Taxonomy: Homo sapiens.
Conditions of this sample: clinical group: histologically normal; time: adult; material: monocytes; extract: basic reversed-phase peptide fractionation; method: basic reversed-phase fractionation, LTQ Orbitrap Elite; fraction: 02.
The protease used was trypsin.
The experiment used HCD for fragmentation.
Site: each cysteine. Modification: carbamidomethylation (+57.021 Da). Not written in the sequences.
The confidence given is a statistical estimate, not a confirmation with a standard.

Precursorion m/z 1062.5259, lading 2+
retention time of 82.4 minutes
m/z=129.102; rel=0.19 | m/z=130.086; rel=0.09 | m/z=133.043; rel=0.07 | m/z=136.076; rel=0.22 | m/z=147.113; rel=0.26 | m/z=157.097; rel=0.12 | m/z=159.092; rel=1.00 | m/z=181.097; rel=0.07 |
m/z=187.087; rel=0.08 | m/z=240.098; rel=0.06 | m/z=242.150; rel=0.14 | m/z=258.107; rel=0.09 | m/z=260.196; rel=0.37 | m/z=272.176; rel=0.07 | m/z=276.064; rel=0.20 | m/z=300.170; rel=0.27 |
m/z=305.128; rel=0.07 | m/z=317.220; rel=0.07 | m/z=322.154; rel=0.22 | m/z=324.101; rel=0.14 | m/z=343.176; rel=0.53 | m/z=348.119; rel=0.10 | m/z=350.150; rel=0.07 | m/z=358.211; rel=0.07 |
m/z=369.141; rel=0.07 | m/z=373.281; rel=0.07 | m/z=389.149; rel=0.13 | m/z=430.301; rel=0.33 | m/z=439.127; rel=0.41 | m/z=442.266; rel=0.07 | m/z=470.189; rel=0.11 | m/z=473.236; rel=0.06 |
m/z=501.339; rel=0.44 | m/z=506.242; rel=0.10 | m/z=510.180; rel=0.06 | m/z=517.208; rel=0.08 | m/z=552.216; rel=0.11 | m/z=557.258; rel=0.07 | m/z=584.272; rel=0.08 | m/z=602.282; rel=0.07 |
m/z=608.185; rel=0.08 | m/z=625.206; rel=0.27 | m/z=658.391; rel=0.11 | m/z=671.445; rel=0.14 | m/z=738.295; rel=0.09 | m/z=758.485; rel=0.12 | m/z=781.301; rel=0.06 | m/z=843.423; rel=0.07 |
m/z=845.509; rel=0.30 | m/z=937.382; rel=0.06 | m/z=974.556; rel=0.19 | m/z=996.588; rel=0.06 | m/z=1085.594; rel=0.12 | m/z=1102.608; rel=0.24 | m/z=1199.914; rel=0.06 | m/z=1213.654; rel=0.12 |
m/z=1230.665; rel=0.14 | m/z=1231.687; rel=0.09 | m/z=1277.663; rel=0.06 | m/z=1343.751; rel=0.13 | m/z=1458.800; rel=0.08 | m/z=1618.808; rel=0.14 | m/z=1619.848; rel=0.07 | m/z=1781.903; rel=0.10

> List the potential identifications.
[Carbamyl]-LWYCDLQQESSGIAGILK
Estimated probability: 0.99

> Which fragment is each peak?
y1	147.113
y2	260.196
y3	373.281
y4	430.301
y5	501.339
y7	671.445
y9	845.509
y10	974.556
y11	1102.608
y12	1230.665
y13	1343.751
y15	1618.808
b1	157.097
b2	343.176
b3	506.242
b5	781.301
y1-NH3	130.086
a1	129.102
int. QE-H2O	240.098
int. LQ	242.150
int. QE	258.107
int. CD	276.064
int. WY-CO	322.154
int. YC	324.101
int. WY	350.150
int. CDL	389.149
int. YCD	439.127
int. WYC	510.180
int. CDLQ	517.208
int. YCDL	552.216
int. WYCD	625.206
imm(C(cam))	133.043
imm(Y)	136.076
imm(W)	159.092

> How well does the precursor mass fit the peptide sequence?
Taking 1062.5251 as the calculated m/z, the error equals +0.7 ppm.

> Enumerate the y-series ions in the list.
y1, y2, y3, y4, y5, y7, y9, y10, y11, y12, y13 and y15.